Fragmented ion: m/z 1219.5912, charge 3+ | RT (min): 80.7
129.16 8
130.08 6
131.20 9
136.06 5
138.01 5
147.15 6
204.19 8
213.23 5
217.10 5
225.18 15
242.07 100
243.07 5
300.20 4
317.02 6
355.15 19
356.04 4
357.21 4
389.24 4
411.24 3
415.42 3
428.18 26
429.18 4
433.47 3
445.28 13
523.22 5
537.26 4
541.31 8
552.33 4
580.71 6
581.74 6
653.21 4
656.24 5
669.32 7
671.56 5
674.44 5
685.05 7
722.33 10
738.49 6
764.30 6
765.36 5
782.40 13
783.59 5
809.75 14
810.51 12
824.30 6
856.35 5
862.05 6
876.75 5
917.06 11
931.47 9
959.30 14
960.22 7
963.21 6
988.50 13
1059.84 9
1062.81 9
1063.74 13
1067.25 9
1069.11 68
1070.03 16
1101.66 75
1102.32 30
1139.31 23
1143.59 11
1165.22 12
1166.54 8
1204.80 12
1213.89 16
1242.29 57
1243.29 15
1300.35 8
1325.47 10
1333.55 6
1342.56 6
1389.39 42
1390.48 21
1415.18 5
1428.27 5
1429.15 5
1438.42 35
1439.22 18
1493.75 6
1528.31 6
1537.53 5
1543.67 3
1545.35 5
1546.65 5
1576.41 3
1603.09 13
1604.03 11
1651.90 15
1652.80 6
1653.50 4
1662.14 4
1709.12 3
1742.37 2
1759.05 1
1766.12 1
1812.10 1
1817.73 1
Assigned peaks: 147.15 (y1 +K) | 445.28 (y4 +NAL) | 537.26 (y9++) | 580.71 (y10++ +S) | 809.75 (y16++) | 931.47 (y19++ +SGV) | 1059.84 (y22++ +GSL) | 1165.22 (y24++ +PL) | 1242.29 (y26++ +PG) | 1325.47 (y27++ +S(ph)) | 1438.42 (y29++ +PQ) | 1651.90 (y33++) | 1101.66 (y33+++) | 1139.31 (y34+++ +I) | 242.07 (b2 +IQ) | 355.15 (b3 +I) | 782.40 (b7) | 428.18 (y4-NH3) | 1543.67 (y15-H2O) | 225.18 (b2-NH3) | 764.30 (b7-H2O) | 959.30 (y8 or y29+++) | 1069.11 (y32+++ or y33-H3PO4+++) | 1143.59 (b25-H3PO4++ or y10-NH3) | 1389.39 (y28++ or y29-H3PO4++) | 1603.09 (y32++ or y33-H3PO4++) | 1213.89 (p-H2O+++) | 356.04 (b3 isotope) | 429.18 (y4-NH3 isotope) | 783.59 (b7 isotope)
Assignment: IQIPDSQPQS(ph)PGPLGSLSGVGSSGGLSNRNEDNALK
Probability correct: 85%
Modifications: phosphorylation on S10
Elemental formula: C149H247N46O59P
Monoisotopic mass: 3655.7479 Da
Precursor mass error: +1.1 ppm
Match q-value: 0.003
Order taken from the database: I1-Q2, P4-Q7, P8-Q9, P11-G12, P13-L14, G15-L17, S18-V20, G21-L26, N28-D32, N33-L35

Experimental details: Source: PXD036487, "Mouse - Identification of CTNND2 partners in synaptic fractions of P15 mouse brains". Biological source: Mus musculus. The sample: strain: Swiss; material: brain synaptic membrane fraction; time: postnatal day 15. Digest: trypsin. The mass spectrometer used was Orbitrap Fusion, with HCD as the fragmentation method. Fragments were measured at unit resolution, so match them within 0.5 m/z.